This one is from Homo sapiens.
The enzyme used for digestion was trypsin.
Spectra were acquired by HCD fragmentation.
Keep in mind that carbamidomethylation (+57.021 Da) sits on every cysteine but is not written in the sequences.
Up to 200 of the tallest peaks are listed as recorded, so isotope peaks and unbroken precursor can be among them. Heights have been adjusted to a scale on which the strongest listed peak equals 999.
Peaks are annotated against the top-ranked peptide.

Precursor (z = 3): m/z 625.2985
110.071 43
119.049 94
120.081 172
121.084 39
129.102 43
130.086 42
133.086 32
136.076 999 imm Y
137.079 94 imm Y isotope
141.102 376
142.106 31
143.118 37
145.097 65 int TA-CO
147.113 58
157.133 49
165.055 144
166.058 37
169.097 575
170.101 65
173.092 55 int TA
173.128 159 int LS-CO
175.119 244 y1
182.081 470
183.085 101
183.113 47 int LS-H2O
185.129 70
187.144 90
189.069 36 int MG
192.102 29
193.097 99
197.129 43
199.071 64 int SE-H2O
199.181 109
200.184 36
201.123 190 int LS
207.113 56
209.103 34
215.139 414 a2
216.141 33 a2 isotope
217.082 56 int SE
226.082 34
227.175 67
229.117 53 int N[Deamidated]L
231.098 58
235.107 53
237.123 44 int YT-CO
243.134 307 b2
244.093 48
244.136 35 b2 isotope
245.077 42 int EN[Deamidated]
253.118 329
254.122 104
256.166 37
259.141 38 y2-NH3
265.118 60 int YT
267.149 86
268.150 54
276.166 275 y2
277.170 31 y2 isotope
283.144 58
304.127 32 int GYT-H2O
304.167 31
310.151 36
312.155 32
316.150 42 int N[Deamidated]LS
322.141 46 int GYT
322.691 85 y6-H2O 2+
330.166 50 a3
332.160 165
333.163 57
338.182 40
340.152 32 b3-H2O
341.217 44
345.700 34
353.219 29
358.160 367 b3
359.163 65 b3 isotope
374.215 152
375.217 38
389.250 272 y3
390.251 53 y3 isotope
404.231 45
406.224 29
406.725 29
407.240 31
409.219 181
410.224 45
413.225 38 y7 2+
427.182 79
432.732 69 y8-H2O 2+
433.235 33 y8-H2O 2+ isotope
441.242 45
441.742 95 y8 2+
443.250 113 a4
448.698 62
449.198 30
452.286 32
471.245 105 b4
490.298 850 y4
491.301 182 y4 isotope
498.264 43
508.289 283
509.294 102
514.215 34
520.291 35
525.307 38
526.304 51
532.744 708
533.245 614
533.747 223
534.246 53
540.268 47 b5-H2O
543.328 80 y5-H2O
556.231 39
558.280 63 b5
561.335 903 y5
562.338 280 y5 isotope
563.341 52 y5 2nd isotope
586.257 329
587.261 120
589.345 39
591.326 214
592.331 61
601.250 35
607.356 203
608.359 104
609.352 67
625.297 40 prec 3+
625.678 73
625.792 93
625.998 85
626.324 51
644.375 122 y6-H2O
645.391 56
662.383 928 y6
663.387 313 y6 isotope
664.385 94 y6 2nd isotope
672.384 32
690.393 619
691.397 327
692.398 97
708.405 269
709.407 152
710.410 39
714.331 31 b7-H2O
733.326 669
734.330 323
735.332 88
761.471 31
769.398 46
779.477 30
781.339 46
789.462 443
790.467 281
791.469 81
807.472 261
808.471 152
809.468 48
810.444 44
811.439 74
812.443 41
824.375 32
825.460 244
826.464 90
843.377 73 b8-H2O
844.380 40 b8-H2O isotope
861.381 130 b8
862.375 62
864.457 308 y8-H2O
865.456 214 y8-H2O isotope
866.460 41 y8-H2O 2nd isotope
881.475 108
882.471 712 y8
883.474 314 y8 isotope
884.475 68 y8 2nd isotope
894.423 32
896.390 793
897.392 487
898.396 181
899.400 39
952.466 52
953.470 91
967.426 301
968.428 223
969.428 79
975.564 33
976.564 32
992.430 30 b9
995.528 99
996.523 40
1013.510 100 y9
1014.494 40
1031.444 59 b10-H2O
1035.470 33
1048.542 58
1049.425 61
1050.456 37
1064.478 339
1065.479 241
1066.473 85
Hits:
1. LEN[Deamidated]LSSSEMGYTATLTR | 99%
PTMs: deamidation on N3 | Elemental formula: C78H128N20O31S | Calculated monoisotopic mass: 1872.8775 Da | Precursor mass error: -2.0 ppm | Intensity explained: 39% | Measured neutral mass: 1872.874 Da